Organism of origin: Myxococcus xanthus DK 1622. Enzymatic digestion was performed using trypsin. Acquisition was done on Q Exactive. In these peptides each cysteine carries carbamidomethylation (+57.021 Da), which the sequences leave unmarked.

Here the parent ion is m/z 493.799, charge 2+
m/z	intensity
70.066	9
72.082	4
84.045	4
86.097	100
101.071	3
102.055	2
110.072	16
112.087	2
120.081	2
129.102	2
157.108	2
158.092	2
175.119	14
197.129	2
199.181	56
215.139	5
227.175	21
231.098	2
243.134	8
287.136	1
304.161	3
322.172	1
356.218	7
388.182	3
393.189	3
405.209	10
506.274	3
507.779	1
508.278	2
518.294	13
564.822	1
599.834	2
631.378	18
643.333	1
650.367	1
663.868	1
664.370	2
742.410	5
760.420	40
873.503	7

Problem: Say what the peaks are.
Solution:
- y1, 175.119
- y2, 304.161
- y3, 405.209
- y4, 518.294
- y5, 631.378
- y6, 760.420
- y7, 873.503
- b2, 227.175
- b3, 356.218
- y1-H2O, 157.108
- y1-NH3, 158.092
- y2-NH3, 287.136
- y3-NH3, 388.182
- y6-H2O, 742.410
- a2, 199.181
- int LT-H2O, 197.129
- int LT, 215.139
- int TE, 231.098
- int LE, 243.134
- imm. E-H2O, 84.045
- imm. L/I, 86.097
- imm. E, 102.055
- imm. R-NH3, 112.087

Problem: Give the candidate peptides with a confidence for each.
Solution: LLELLTER (confidence 99%)

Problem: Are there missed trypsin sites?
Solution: No missed cleavages.

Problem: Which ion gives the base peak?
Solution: You are looking at imm. L/I at m/z 86.097, which corresponds to the immonium ion of leucine or isoleucine.